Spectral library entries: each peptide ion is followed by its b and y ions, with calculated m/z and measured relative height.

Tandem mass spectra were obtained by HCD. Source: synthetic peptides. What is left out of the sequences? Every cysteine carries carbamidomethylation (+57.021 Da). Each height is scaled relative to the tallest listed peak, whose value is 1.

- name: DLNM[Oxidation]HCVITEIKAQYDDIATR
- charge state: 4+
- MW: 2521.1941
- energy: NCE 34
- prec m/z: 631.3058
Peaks
    175.119:0.260 [y(1)]
    229.118:0.300 [b(2)]
    276.167:0.120 [y(2)]
    343.161:0.050 [b(3)]
    347.204:0.570 [y(3)]
    443.681:0.080 [b(7)^2]
    460.288:0.530 [y(4)]
    490.197:0.030 [b(4)]
    575.315:0.480 [y(5)]
    590.801:0.550 [y(10)^2]
    627.255:0.070 [b(5)]
    647.344:0.350 [y(11)^2]
    678.342:0.130 [y(17)^3]
    690.342:0.340 [y(6)]
    711.865:0.110 [y(12)^2]
    762.389:0.620 [y(13)^2]
    765.368:0.080 [y(19)^3]
    787.286:0.220 [b(6)]
    818.931:0.160 [y(14)^2]
    835.405:0.060 [b(14)^2]
    853.405:0.490 [y(7)]
    868.465:0.060 [y(15)^2]
    886.355:0.420 [b(7)]
    948.480:0.080 [y(16)^2]
    981.464:0.440 [y(8)]
    999.439:0.060 [b(8)]
    1017.010:0.040 [y(17)^2]
    1031.964:0.030 [b(17)^2]
    1052.501:1.000 [y(9)]
    1180.596:0.280 [y(10)]
    1293.680:0.060 [y(11)]
    1422.722:0.020 [y(12)]
    1523.770:0.020 [y(13)]

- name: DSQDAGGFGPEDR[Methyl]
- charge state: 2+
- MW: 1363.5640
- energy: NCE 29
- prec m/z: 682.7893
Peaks
    189.135:0.100 [y(1)]
    203.066:0.030 [b(2)]
    304.162:0.090 [y(2)]
    331.125:0.080 [b(3)]
    446.152:0.160 [b(4)]
    517.189:0.080 [b(5)]
    530.257:0.160 [y(4)]
    574.210:0.020 [b(6)]
    581.760:0.020 [y(11)^2]
    587.278:0.570 [y(5)]
    734.347:0.220 [y(6)]
    791.368:0.330 [y(7)]
    848.390:1.000 [y(8)]
    919.427:0.450 [y(9)]
    1034.454:0.490 [y(10)]

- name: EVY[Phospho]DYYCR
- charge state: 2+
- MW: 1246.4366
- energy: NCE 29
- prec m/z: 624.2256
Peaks
    175.119:0.240 [y(1)]
    229.118:0.080 [b(2)]
    335.150:0.690 [y(2)]
    472.148:0.010 [b(3)]
    498.213:0.990 [y(3)]
    510.170:0.020 [y(6)^2]
    559.704:0.140 [y(7)^2]
    661.276:0.700 [y(4)]
    776.303:0.670 [y(5)]
    1019.333:1.000 [y(6)]
    1118.401:0.010 [y(7)]

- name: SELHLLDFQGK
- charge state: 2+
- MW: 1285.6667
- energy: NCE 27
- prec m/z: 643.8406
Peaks
    147.113:0.070 [y(1)]
    204.134:0.279 [y(2)]
    217.082:0.256 [b(2)]
    330.166:0.047 [b(3)]
    332.193:0.070 [y(3)]
    467.225:0.372 [b(4)]
    479.261:1.000 [y(4)]
    535.803:0.465 [y(9)^2]
    580.309:0.279 [b(5)]
    594.288:0.186 [y(5)]
    600.325:0.047 [y(10)^2]
    693.393:0.093 [b(6)]
    707.372:0.372 [y(6)]
    808.420:0.186 [b(7)]
    820.456:0.395 [y(7)]
    955.488:0.047 [b(8)]
    957.515:0.163 [y(8)]
    1070.599:0.047 [y(9)]
    1083.547:0.070 [b(9)]
    1140.568:0.023 [b(10)]

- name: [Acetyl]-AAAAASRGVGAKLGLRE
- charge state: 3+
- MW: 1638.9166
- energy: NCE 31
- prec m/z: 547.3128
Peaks
    185.092:0.470 [b(2)]
    256.129:0.340 [b(3)]
    294.179:0.020 [y(5)^2]
    304.162:0.010 [y(2)]
    327.166:0.130 [b(4)]
    358.227:0.040 [y(6)^2]
    393.745:0.010 [y(7)^2]
    398.203:0.020 [b(5)]
    417.246:0.020 [y(3)]
    422.256:0.040 [y(8)^2]
    474.267:0.240 [y(4)]
    578.352:0.030 [y(11)^2]
    583.836:0.070 [b(13)^2]
    587.351:0.280 [y(5)]
    621.867:0.220 [y(12)^2]
    657.386:0.570 [y(13)^2]
    692.905:1.000 [y(14)^2]
    698.358:0.020 [b(8)]
    715.446:0.050 [y(6)]
    728.423:0.650 [y(15)^2]
    763.942:0.340 [y(16)^2]
    786.483:0.010 [y(7)]
    797.426:0.030 [b(9)]
    843.505:0.050 [y(8)]
    854.448:0.030 [b(10)]
    925.485:0.060 [b(11)]
    999.595:0.020 [y(10)]
    1053.580:0.020 [b(12)]

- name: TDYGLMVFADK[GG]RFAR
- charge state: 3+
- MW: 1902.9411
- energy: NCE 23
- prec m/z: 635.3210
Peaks
    217.082:0.340 [b(2)]
    380.145:0.080 [b(3)]
    396.235:0.050 [y(5)^2]
    437.167:0.060 [b(4)]
    489.267:0.020 [y(7)^2]
    550.251:0.080 [b(5)]
    562.802:0.140 [y(8)^2]
    612.336:0.260 [y(9)^2]
    677.856:0.570 [y(10)^2]
    681.291:0.030 [b(6)]
    734.398:0.190 [y(11)^2]
    762.909:0.750 [y(12)^2]
    780.360:0.020 [b(7)]
    844.440:1.000 [y(13)^2]
    901.954:0.140 [y(14)^2]

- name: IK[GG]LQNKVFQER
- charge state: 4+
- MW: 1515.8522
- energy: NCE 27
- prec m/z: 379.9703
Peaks
    175.119:0.180 [y(1)]
    178.618:0.030 [b(2)^2]
    235.160:0.010 [b(3)^2]
    290.148:0.050 [y(4)^2]
    304.162:0.240 [y(2)]
    339.682:0.010 [y(5)^2]
    356.229:0.140 [b(2)]
    387.884:0.030 [y(9)^3]
    403.730:0.100 [y(6)^2]
    432.220:0.340 [y(3)]
    460.751:0.270 [y(7)^2]
    468.597:0.090 [y(10)^3]
    469.313:0.030 [b(3)]
    469.793:0.030 [b(7)^2]
    524.780:0.180 [y(8)^2]
    579.289:1.000 [y(4)]
    581.322:0.590 [y(9)^2]
    597.372:0.010 [b(4)]
    678.357:0.580 [y(5)]
    806.452:0.100 [y(6)]
    920.495:0.160 [y(7)]
    1048.553:0.020 [y(8)]

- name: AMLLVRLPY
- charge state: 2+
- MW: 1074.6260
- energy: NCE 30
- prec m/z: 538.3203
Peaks
    182.081:0.020 [y(1)]
    203.085:0.750 [b(2)]
    279.134:0.360 [y(2)]
    316.169:0.420 [b(3)]
    342.715:0.020 [b(6)^2]
    380.739:0.020 [y(6)^2]
    392.218:0.050 [y(3)]
    429.253:0.050 [b(4)]
    437.281:0.060 [y(7)^2]
    447.783:0.010 [b(8)^2]
    528.321:0.010 [b(5)]
    548.319:0.280 [y(4)]
    647.388:0.990 [y(5)]
    684.423:0.130 [b(6)]
    760.472:1.000 [y(6)]
    797.507:0.180 [b(7)]
    873.556:0.910 [y(7)]
    1004.596:0.020 [y(8)]

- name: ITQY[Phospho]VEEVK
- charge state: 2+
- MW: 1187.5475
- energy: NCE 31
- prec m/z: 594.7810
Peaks
    147.113:0.300 [y(1)]
    215.139:0.340 [b(2)]
    246.181:0.420 [y(2)]
    375.224:0.170 [y(3)]
    487.715:0.280 [y(7)^2]
    504.266:0.260 [y(4)]
    538.239:0.730 [y(8)^2]
    586.227:0.060 [b(4)]
    603.335:0.320 [y(5)]
    685.296:0.020 [b(5)]
    814.338:0.020 [b(6)]
    846.365:1.000 [y(6)]
    943.381:0.030 [b(7)]
    974.423:0.440 [y(7)]
    1075.471:0.650 [y(8)]

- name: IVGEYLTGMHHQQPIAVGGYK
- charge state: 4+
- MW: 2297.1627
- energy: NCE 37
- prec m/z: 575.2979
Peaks
    147.113:0.900 [y(1)]
    213.160:0.380 [b(2)]
    270.181:0.080 [b(3)]
    310.176:0.300 [y(2)]
    367.198:0.230 [y(3)]
    424.219:1.000 [y(4)]
    523.287:0.430 [y(5)]
    594.325:0.770 [y(6)]
    599.322:0.230 [y(11)^2]
    667.852:0.350 [y(12)^2]
    707.409:0.190 [y(7)]
    761.883:0.330 [y(14)^2]
    796.388:0.090 [b(14)^2]
    804.461:0.760 [y(8)]
    812.407:0.690 [y(15)^2]
    868.949:0.260 [y(16)^2]
    932.520:0.160 [y(9)]
    950.480:0.140 [y(17)^2]
    1060.579:0.120 [y(10)]
    1101.540:0.110 [b(10)]
    1197.637:0.180 [y(11)]

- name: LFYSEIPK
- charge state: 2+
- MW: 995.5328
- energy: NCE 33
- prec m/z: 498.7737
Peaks
    147.113:0.070 [y(1)]
    244.166:1.000 [y(2)]
    261.160:0.180 [b(2)]
    357.250:0.090 [y(3)]
    424.223:0.010 [b(3)]
    486.292:0.030 [y(4)]
    573.324:0.190 [y(5)]
    640.298:0.030 [b(5)]
    736.388:0.540 [y(6)]
    883.456:0.140 [y(7)]

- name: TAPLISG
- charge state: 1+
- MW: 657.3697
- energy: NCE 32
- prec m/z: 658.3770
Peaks
    163.071:0.060 [y(2)]
    173.092:0.140 [b(2)]
    270.145:0.650 [b(3)]
    276.155:0.330 [y(3)]
    383.229:0.640 [b(4)]
    389.239:0.050 [y(4)]
    486.292:1.000 [y(5)]
    496.313:0.170 [b(5)]
    557.329:0.020 [y(6)]
    583.345:0.030 [b(6)]